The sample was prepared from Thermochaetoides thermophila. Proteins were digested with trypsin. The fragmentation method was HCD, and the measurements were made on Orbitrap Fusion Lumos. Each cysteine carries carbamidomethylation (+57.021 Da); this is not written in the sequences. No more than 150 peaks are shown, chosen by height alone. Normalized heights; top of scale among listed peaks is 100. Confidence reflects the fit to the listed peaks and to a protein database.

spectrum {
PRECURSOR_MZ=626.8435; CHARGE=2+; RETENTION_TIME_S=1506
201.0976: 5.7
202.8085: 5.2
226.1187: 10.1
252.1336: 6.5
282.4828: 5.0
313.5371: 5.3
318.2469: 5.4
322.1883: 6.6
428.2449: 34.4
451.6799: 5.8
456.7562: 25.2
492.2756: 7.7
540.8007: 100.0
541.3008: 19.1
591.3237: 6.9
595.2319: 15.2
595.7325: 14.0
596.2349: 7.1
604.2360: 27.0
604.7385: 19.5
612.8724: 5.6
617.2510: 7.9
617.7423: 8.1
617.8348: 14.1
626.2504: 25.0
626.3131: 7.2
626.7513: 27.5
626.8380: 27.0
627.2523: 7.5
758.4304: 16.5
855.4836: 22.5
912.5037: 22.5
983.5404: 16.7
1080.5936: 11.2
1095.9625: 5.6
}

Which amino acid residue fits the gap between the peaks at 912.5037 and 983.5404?
Difference 71.0367, in line with alanine (A) (residue mass 71.0371).

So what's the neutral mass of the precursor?
1251.672 Da, from (m/z − 1.00728) × 2.

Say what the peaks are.
322.19 [y2], 758.43 [y6], 855.48 [y7], 428.24 [y7++], 912.50 [y8], 456.76 [y8++], 983.54 [y9], 492.28 [y9++], 1080.59 [y10], 540.80 [y10++], 591.32 [y11++], 252.13 [b3-H2O], 617.83 [prec-H2O++], 226.12 [internal PAG], 541.30 [y10++ M+1]

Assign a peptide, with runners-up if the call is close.
  ATPAGPPPKNFR (0.99)

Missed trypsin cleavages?
Yes, 1: after K9.

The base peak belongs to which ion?
Peak at m/z 540.8007, assigned y10++: the last 10 residues (PAGPPPKNFR), charge 2+.